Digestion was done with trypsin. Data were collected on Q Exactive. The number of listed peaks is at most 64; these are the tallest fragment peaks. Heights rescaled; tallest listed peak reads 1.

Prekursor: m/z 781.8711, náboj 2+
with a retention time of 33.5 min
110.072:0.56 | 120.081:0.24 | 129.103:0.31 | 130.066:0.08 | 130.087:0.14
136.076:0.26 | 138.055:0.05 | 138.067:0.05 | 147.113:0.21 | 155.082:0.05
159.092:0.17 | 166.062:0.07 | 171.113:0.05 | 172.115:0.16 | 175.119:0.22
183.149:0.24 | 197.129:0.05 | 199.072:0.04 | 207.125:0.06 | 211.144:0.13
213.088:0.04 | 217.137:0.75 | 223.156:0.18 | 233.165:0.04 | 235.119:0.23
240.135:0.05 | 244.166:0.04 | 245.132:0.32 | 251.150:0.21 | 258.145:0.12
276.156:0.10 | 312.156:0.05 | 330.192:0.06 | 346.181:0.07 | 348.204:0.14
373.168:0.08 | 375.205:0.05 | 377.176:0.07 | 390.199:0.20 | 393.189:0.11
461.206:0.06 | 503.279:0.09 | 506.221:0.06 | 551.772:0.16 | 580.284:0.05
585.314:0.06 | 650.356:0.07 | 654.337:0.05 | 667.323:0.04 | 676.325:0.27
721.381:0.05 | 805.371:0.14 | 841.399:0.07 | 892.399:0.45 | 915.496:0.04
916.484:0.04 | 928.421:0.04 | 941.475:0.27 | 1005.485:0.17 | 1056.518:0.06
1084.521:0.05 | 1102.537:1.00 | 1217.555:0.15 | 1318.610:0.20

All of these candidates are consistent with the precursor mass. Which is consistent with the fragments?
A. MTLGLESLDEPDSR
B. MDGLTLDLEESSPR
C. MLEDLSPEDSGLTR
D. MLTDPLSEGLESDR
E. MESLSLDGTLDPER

The peptide is MLTDPLSEGLESDR (D).

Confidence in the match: 99%
Interpreted peaks: 171.113 int. GL; 175.119 y1; 183.149 int. PL-CO; 211.144 int. PL; 213.088 int. DP; 217.137 a2; 245.132 b2; 346.181 b3; 377.176 y3; 461.206 b4; 506.221 y4; 551.772 y10²⁺; 676.325 y6; 805.371 y7; 892.399 y8; 1005.485 y9; 1084.521 y10-H2O; 1102.537 y10; 1217.555 y11; 1318.610 y12